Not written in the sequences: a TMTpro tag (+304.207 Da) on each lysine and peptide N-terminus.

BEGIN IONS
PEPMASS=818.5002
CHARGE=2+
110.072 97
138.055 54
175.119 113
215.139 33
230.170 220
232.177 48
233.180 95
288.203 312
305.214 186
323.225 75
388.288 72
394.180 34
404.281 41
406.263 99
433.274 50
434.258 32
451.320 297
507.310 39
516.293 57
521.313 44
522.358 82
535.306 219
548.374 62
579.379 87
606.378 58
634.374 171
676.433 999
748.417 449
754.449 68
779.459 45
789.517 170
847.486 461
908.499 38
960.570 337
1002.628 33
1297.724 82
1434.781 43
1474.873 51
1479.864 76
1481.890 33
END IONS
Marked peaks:
* 305.214 = tag ion
* 406.263 = b(1)
* 451.320 = y(1)
* 507.310 = a(2)
* 522.358 = y(2)
* 535.306 = b(2)
* 579.379 = y(3)
* 606.378 = a(3)
* 634.374 = b(3)
* 676.433 = y(4)
* 748.417 = b(4)
* 789.517 = y(5)
* 847.486 = b(5)
* 960.570 = b(6)
* 1002.628 = y(7)
Rank 1: TEVNVLPGAK
Match probability: 99%
Modified residues: only the fixed ones
Formula: C61[13C]14H128N14[15N]4O21
Mass error: +0.4 ppm
Bond coverage: 9 of 9
Protein: Inter-alpha-trypsin inhibitor heavy chain H2 (ITIH2, P19823)
Neutral mass: 1634.986 Da

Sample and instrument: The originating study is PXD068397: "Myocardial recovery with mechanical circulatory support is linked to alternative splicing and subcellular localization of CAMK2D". Sample species: Homo sapiens. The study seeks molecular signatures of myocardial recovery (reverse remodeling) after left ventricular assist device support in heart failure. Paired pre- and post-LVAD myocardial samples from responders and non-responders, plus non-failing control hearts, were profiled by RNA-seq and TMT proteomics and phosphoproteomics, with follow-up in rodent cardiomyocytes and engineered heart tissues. Digestion protease: trypsin. The experiment used Q Exactive HF-X as its mass spectrometer. The peak lists were processed by MaxQuant, which moves fragments of known charge to their 1+ m/z.